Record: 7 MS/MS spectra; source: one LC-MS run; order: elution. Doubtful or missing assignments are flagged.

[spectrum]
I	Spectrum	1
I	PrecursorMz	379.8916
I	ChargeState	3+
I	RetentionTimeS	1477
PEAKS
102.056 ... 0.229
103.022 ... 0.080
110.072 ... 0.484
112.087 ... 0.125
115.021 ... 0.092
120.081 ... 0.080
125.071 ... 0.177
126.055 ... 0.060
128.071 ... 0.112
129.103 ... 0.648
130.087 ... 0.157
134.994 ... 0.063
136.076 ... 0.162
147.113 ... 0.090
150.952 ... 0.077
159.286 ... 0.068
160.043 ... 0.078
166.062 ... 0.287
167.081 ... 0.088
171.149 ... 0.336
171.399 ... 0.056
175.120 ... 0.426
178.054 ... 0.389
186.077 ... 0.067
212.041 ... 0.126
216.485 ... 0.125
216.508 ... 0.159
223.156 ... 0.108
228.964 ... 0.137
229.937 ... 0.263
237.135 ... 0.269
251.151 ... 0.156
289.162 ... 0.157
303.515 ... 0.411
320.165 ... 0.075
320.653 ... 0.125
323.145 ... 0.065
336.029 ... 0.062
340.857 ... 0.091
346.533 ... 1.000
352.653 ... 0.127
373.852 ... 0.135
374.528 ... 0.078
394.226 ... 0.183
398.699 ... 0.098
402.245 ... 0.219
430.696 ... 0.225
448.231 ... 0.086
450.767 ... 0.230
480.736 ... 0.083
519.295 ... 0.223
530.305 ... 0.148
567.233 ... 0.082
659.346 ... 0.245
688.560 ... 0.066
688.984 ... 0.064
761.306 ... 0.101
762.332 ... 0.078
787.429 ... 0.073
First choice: VHLKEQINR isolated at M+1 - almost certain
Theoretical neutral mass: 1135.6462 Da | Bond coverage: 8 of 8
Peak annotations: imm(E) = 102.06; imm(H) = 110.07; imm(R-NH3) = 112.09; y1 = 175.12; b2 = 237.14; y2 = 289.16; y8^3+ = 346.53; y6^2+ = 394.23; y3 = 402.25; y7^2+ = 450.77; y8^2+ = 519.30; y4 = 530.31; y5 = 659.35

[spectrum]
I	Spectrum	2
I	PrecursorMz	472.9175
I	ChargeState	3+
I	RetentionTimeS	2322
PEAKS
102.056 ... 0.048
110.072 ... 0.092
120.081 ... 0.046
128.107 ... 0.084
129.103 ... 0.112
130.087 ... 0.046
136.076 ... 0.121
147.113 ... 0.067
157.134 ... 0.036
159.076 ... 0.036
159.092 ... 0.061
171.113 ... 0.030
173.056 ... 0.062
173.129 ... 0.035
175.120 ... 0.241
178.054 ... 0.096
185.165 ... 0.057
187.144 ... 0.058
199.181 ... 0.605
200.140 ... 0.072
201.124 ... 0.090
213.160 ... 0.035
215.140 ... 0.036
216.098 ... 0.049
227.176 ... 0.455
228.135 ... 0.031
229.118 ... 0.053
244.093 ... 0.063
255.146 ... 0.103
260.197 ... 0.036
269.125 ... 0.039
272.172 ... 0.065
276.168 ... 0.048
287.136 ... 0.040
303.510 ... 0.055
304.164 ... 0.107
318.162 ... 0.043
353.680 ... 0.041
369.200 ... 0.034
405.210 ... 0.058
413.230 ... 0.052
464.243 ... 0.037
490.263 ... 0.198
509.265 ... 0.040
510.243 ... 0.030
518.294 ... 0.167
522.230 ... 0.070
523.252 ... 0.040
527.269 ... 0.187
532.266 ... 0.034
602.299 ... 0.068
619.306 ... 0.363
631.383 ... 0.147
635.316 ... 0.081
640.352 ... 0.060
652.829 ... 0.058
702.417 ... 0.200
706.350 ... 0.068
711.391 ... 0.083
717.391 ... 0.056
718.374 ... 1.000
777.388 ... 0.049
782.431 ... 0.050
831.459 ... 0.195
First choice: [Carbamyl]-INHNIAALNTHR - less likely
Peak annotations: imm(H) = 110.07; a1 = 129.10; y1 = 175.12; b5^2+ = 318.16; b6^2+ = 353.68; y3 = 413.23; y4-H2O = 509.27; y4-NH3 = 510.24; y4 = 527.27; b5 = 635.32; y5 = 640.35; b6 = 706.35; y6 = 711.39; b7 = 777.39; y7 = 782.43

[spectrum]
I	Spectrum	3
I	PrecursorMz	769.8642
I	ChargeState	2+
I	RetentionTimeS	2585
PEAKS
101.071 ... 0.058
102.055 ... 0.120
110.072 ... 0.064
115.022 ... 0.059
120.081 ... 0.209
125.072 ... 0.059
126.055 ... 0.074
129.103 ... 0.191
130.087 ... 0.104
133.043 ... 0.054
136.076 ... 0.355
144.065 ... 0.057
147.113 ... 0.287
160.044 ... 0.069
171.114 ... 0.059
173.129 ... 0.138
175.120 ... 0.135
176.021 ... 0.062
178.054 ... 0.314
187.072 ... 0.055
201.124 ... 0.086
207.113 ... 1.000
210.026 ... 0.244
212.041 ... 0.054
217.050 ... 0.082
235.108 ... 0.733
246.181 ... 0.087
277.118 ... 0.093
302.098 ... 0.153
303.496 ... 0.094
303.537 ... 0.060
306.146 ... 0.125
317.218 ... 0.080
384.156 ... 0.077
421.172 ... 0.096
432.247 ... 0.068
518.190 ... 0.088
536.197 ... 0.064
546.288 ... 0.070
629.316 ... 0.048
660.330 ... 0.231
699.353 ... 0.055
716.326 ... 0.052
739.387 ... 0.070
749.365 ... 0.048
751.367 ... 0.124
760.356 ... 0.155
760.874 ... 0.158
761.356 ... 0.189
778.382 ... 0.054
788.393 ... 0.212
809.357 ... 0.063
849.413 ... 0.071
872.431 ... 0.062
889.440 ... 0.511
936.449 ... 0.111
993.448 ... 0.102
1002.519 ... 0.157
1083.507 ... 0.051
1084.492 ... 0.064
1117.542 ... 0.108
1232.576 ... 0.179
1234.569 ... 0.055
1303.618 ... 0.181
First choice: YGYAFSAGM[Oxidation]GAEAVK isolated at M+1 - almost certain
Theoretical neutral mass: 1536.6919 Da | Bond coverage: 8 of 14
Peak annotations: imm(E) = 102.06; imm(F) = 120.08; y1-H2O = 129.10; y1-NH3 = 130.09; imm(Y) = 136.08; y1 = 147.11; y2 = 246.18; internal-AFS = 306.15; y3 = 317.22; b3 = 384.16; p-H2O^2+ = 760.36; y8-NH3 = 761.36; y8 = 778.38; y9 = 849.41; y10 = 936.45; y11 = 1083.51

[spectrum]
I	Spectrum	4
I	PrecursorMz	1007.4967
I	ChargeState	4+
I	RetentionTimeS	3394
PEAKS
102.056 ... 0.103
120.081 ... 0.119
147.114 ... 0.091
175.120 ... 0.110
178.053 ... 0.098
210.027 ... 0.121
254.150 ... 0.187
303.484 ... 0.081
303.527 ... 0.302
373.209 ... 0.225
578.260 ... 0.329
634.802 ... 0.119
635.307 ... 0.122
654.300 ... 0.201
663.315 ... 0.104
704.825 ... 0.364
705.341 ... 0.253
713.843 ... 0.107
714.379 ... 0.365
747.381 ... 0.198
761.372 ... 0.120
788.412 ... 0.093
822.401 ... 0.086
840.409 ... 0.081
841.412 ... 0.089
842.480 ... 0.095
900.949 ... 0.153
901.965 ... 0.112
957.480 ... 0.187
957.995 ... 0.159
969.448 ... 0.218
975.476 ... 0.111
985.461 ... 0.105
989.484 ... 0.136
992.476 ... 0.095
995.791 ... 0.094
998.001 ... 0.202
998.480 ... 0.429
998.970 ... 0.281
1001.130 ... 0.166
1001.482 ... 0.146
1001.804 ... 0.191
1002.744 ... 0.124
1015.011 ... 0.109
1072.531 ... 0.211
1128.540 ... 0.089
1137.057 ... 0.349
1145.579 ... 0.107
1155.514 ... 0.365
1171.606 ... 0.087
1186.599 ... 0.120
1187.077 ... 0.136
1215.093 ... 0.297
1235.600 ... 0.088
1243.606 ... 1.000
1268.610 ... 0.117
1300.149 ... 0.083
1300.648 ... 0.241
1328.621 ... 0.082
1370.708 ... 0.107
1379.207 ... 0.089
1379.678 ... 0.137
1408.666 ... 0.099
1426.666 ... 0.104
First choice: AAHAM[Oxidation]GVSVEGELGTIGGVEDDLSVDEADASLAKPEEAIR isolated at M+2 - highly likely
Theoretical neutral mass: 4023.9219 Da | Bond coverage: 17 of 39
Peak annotations: imm(E) = 102.06; y1 = 175.12; b12^2+ = 578.26; b13^2+ = 634.80; b13^2+ 13C = 635.31; b7 = 654.30; b14^2+ = 663.32; b15-H2O^2+ = 704.83; b15^2+ = 713.84; y6 = 714.38; b16-H2O^2+ = 761.37; b9-H2O = 822.40; b9 = 840.41; b9 13C = 841.41; y7 = 842.48; y17^2+ = 900.95; b10 = 969.45; b21^2+ = 998.97; p-NH3^4+ = 1002.74; y19^2+ = 1015.01; y20^2+ = 1072.53; y21-NH3^2+ = 1128.54; y21^2+ = 1137.06; b12 = 1155.51; y22^2+ = 1186.60; y23^2+ = 1215.09; y24^2+ = 1243.61; b13 = 1268.61; y25^2+ = 1300.15; y25^2+ 13C = 1300.65; b15-H2O = 1408.67; b15 = 1426.67

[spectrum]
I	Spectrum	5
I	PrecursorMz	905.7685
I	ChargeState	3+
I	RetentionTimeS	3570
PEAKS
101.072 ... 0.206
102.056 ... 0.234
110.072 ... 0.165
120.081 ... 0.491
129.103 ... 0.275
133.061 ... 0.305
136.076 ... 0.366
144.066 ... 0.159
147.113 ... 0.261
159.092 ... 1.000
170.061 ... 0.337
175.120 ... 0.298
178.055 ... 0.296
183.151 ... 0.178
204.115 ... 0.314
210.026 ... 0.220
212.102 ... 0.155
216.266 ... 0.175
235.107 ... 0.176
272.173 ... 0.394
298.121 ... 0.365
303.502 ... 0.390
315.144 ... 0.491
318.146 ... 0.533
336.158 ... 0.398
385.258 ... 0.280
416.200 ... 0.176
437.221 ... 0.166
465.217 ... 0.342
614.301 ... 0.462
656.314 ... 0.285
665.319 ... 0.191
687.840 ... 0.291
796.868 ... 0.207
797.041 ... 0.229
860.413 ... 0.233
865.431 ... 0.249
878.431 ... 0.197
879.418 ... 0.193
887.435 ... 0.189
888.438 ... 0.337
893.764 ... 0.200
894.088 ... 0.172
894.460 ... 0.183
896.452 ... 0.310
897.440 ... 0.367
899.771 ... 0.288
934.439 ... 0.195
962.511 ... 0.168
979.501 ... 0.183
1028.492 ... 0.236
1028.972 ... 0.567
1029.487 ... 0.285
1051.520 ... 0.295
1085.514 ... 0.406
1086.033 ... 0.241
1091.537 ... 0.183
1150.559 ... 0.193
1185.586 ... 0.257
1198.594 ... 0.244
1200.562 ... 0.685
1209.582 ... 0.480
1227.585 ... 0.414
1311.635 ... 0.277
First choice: WQTELGDQ[Deamidated]GWNSLFWNNHDLPR isolated at M+1 - more likely than not; alternatively WQTELGDQGWN[Deamidated]SLFWNNHDLPR isolated at M+1 - less likely
Peak annotations for the first candidate: imm(Q) = 101.07; imm(E) = 102.06; imm(H) = 110.07; imm(F) = 120.08; imm(W) = 159.09; y1 = 175.12; y2 = 272.17; b2-NH3 = 298.12; b2 = 315.14; y3 = 385.26; b3 = 416.20; y7 = 865.43; y14^2+ = 878.43; y15-NH3^2+ = 934.44; y17^2+ = 1028.97; y8 = 1051.52; y18^2+ = 1085.51; y9 = 1198.59; y20^2+ = 1200.56

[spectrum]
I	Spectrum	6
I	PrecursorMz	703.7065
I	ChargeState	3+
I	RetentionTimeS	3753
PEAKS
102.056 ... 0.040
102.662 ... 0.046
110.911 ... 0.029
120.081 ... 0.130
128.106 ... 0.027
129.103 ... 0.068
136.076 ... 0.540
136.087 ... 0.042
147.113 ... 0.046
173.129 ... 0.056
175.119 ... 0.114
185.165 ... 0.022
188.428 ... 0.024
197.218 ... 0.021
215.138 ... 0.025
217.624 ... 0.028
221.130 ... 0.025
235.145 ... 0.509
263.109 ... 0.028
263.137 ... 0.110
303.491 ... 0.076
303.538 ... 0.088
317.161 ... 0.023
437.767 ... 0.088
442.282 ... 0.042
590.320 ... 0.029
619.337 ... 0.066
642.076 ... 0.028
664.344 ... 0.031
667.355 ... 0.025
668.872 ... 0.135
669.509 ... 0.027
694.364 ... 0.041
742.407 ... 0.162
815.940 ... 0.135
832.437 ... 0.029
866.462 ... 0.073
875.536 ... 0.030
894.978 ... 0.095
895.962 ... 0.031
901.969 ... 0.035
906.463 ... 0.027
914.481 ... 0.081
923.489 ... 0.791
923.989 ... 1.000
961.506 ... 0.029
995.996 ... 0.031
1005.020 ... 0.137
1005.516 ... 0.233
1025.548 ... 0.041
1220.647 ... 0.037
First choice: VYGGTFFVFTDYLRPAVR isolated at M+1 - almost certain
Theoretical neutral mass: 2107.0891 Da | Bond coverage: 11 of 17
Peak annotations: imm(F) = 120.08; imm(Y) = 136.08; y1 = 175.12; a2 = 235.15; b2 = 263.14; y7^2+ = 437.77; y4 = 442.28; y10^2+ = 619.34; y11^2+ = 668.87; y12^2+ = 742.41; y13^2+ = 815.94; y14^2+ = 866.46; y15^2+ = 894.98; y16-H2O^2+ = 914.48; y16^2+ = 923.49; y16^2+ 13C = 923.99; y17^2+ = 1005.02; y17^2+ 13C = 1005.52; y10-NH3 = 1220.65

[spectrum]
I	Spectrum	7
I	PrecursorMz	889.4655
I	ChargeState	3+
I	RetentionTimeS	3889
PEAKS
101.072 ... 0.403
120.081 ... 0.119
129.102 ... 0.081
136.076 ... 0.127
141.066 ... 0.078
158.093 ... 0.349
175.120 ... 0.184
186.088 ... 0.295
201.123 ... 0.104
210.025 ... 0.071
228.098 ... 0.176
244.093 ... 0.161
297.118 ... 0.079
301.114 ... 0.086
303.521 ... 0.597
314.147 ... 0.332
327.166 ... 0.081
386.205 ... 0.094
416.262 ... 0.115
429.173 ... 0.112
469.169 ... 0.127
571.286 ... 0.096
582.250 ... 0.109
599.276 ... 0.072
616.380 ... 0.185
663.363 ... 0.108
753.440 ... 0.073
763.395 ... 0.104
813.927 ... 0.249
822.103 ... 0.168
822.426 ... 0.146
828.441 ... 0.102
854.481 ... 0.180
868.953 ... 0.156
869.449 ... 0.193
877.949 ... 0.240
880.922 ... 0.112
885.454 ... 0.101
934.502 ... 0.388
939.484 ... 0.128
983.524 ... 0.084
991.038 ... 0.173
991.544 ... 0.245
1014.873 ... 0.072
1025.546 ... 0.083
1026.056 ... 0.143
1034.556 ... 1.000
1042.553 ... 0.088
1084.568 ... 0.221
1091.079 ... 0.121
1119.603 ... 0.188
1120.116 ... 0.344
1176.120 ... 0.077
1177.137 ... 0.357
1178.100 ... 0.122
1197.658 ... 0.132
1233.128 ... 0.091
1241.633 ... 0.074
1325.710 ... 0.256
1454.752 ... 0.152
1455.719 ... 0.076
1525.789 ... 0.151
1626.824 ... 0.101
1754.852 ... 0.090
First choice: NAQDGISLIQTAEGALTETHSILQR - more likely than not
Peak annotations: imm(Q) = 101.07; a2 = 158.09; y1 = 175.12; b2 = 186.09; internal-IS = 201.12; internal-QD = 244.09; b3-NH3 = 297.12; internal-QDG = 301.11; b3 = 314.15; y3 = 416.26; b4 = 429.17; b5-NH3 = 469.17; a6 = 571.29; b6-NH3 = 582.25; b6 = 599.28; y5 = 616.38; y12^2+ = 663.36; y6 = 753.44; y14^2+ = 763.40; y15^2+ = 813.93; y7 = 854.48; y16-H2O^2+ = 868.95; y16-NH3^2+ = 869.45; y16^2+ = 877.95; y17^2+ = 934.50; y8 = 983.52; y18^2+ = 991.04; y18^2+ 13C = 991.54; y19-H2O^2+ = 1025.55; y19-NH3^2+ = 1026.06; y19^2+ = 1034.56; y9 = 1084.57; y20^2+ = 1091.08; y21^2+ = 1119.60; y22^2+ = 1177.14; y10 = 1197.66; y12 = 1325.71; y13 = 1454.75; y14 = 1525.79; y15 = 1626.82

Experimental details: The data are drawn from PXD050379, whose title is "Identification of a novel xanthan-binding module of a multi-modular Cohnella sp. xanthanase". Organism: Cohnella sp. A xanthan-degrading Cohnella sp. isolate from spoiled food thickener was grown on LB, glucose mineral medium or xanthan mineral medium. Culture supernatant secretomes (three biological replicates per medium) were compared by label-free proteomics to find xanthan-induced enzymes, leading to the xanthanase CspXan9 and its novel CBM66 xanthan-binding module. The protease here was trypsin. Measured on Q Exactive HF (HCD).